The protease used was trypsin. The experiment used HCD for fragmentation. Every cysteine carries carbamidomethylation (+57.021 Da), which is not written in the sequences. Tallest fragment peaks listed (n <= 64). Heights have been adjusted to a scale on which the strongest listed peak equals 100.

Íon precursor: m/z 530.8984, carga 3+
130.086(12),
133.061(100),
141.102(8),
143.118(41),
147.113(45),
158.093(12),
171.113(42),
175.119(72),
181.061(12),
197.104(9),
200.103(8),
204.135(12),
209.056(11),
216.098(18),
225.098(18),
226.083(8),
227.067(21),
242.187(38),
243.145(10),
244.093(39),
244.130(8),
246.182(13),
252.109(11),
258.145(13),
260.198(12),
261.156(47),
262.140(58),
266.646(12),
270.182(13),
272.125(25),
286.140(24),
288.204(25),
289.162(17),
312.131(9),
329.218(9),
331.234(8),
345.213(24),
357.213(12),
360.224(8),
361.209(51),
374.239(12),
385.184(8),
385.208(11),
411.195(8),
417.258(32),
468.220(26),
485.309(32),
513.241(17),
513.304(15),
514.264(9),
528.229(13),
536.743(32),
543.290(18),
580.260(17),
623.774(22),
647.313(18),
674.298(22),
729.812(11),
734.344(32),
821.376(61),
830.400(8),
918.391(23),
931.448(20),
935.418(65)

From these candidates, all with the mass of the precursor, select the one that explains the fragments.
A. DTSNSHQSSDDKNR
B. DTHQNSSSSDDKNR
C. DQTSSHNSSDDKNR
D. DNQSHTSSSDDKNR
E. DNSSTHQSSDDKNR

C, namely DQTSSHNSSDDKNR. Matched b and y fragment ions: 8 for A, 8 for B, 14 for C, 8 for D and 8 for E.

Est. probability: 99%
Interpreted peaks: 158.093 [y1-17]; 175.119 [y1]; 197.104 [internal SH-28]; 216.098 [a2]; 225.098 [internal SH]; 226.083 [b2-18]; 227.067 [b2-17]; 243.145 [internal KN]; 244.093 [b2]; 244.130 [internal DK]; 252.109 [internal HN]; 266.646 [y4^2]; 289.162 [y2]; 312.131 [internal SSH]; 411.195 [y7^2]; 417.258 [y3]; 528.229 [y9-17^2]; 536.743 [y9^2]; 580.260 [y10^2]; 623.774 [y11^2]; 647.313 [y5]; 674.298 [y12^2]; 729.812 [y13-17^2]; 734.344 [y6]; 821.376 [y7]; 918.391 [y8-17]; 935.418 [y8]